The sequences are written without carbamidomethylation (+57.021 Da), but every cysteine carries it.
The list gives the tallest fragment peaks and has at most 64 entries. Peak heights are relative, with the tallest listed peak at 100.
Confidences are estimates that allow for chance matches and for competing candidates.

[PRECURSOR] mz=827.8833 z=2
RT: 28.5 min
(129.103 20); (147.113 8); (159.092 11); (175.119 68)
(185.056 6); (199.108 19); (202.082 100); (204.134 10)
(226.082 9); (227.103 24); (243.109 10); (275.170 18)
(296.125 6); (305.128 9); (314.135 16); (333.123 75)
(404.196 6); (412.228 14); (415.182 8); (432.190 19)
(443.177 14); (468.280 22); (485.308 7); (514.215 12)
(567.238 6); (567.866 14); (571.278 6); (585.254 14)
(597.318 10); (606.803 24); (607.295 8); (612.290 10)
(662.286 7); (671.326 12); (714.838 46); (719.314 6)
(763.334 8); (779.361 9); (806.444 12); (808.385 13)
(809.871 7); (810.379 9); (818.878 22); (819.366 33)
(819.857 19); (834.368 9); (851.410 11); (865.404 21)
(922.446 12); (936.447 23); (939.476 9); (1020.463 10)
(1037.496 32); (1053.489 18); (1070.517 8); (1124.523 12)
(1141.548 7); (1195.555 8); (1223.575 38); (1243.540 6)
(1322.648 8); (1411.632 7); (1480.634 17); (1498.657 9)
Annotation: 202.082 [b2], 333.123 [b3], 1223.575 [y11], 819.366 [precursor-NH3²⁺], 1037.496 [y10], 936.447 [y9], 818.878 [precursor-H2O²⁺], 865.404 [y8], 129.103 [y1-H2O], 432.190 [b4], 275.170 [y3], 412.228 [y4], 808.385 [y7], 671.326 [y6], 159.092 [imm. W], 1020.463 [y10-NH3], 612.290 [y11²⁺], 204.134 [y2], 305.128 [a3], 1322.648 [y12], 147.113 [y1], 185.056 [b2-NH3], 719.314 [b6], 404.196 [a4], 1243.540 [b11]
Sequence: SNMVWTAGHCVHAGK
How sure: confident, 99%
Mass error: +1.0 ppm; Intensity explained: 49%; Bond coverage: 12 of 14; Organism: Streptomyces peucetius; Order not shown by the fragments: S1-N2, C10-V11

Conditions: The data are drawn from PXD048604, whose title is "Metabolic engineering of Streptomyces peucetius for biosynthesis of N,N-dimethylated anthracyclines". This sample is of Streptomyces peucetius subsp. caesius origin. Peptides were generated by digestion with trypsin. The instrument was Q Exactive HF, and the fragmentation method was HCD.